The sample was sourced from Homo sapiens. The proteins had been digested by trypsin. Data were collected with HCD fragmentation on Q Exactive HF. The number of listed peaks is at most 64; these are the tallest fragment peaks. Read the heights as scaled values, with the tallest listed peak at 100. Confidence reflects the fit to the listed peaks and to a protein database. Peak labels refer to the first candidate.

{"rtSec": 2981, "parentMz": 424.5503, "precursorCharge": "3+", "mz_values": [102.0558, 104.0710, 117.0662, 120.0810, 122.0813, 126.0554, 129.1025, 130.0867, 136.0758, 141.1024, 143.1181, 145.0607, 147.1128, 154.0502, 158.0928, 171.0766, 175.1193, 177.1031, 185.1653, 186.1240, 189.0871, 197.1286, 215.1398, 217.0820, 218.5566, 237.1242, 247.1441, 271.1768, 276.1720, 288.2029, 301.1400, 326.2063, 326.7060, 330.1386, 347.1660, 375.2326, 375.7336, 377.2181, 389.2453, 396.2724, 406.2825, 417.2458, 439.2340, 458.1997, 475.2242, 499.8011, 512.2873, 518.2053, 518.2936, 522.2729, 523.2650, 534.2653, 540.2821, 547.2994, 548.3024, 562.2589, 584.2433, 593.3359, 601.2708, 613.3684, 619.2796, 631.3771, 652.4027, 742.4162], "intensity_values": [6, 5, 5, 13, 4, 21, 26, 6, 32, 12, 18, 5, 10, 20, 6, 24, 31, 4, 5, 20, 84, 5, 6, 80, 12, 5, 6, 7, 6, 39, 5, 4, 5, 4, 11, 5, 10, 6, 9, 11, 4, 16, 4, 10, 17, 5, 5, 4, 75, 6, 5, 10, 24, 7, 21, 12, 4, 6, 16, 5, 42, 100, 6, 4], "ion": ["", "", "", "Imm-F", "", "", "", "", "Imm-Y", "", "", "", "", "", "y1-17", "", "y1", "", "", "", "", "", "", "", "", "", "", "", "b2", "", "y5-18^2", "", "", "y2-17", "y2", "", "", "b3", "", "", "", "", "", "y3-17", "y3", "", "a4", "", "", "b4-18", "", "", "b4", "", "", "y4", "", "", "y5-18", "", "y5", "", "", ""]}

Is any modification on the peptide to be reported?
Yes. To report: carbamidomethylation on D9.

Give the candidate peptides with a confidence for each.
KFTYLGSQD(cam)R
Confidence: high